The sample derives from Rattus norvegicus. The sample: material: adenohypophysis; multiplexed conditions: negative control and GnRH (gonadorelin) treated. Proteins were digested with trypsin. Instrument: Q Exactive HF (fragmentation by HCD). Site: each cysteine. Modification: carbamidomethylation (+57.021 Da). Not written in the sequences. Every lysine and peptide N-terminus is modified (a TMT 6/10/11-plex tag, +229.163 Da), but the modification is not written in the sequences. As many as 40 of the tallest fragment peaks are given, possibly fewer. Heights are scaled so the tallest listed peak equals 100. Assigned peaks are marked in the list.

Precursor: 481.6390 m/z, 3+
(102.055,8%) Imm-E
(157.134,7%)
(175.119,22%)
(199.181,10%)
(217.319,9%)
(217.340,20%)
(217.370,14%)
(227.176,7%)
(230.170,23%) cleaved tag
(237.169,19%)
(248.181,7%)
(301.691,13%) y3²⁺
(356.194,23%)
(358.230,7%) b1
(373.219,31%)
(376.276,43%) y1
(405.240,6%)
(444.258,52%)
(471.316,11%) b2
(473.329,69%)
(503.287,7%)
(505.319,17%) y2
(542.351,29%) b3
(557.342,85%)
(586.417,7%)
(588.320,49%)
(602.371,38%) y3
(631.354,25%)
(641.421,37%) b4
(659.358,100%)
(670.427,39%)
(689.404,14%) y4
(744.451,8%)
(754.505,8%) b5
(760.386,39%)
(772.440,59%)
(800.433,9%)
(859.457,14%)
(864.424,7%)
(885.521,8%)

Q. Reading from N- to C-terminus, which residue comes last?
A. Lysine (K)

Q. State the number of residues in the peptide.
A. It has 9 residues.

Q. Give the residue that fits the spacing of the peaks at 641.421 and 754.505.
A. A residue mass of 113.084, that of leucine or isoleucine (L/I), matches the observed gap of 113.084.

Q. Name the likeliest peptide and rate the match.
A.
* QLAVISPEK (confidence 0.99)